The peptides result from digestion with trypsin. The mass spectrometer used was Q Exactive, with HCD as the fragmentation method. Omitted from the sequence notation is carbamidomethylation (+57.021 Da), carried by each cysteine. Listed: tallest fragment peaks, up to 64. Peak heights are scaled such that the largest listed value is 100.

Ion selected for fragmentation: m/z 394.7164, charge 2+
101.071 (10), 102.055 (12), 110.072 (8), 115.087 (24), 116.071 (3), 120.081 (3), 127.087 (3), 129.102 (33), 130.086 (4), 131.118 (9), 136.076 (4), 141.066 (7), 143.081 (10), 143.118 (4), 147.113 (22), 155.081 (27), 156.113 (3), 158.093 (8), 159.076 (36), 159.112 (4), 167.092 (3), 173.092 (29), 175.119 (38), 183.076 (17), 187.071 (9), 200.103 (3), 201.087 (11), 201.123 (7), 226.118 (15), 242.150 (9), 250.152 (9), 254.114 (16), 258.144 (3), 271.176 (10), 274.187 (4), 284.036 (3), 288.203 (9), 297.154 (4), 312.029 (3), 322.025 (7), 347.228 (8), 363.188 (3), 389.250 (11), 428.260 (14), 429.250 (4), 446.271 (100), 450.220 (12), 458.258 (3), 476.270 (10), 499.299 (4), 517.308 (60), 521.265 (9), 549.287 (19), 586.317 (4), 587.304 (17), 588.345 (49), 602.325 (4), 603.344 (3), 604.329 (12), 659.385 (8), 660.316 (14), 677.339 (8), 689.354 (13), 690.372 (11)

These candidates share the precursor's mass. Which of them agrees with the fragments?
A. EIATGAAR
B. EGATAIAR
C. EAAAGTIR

Option C, EAAAGTIR.

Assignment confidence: almost certain
Peaks accounted for: [(446.271, "y4"), (517.308, "y5"), (588.345, "y6"), (175.119, "y1"), (159.076, "GT internal"), (173.092, "a2"), (115.087, "AA-CO internal"), (183.076, "b2-H2O"), (254.114, "b3-H2O"), (428.260, "y4-H2O"), (102.055, "a1"), (201.087, "b2"), (389.250, "y3"), (143.081, "AA internal"), (271.176, "y2-NH3"), (288.203, "y2"), (250.152, "y5-H2O^2"), (158.093, "y1-NH3"), (659.385, "y7"), (141.066, "GT-H2O internal"), (499.299, "y5-H2O"), (200.103, "AAG internal")]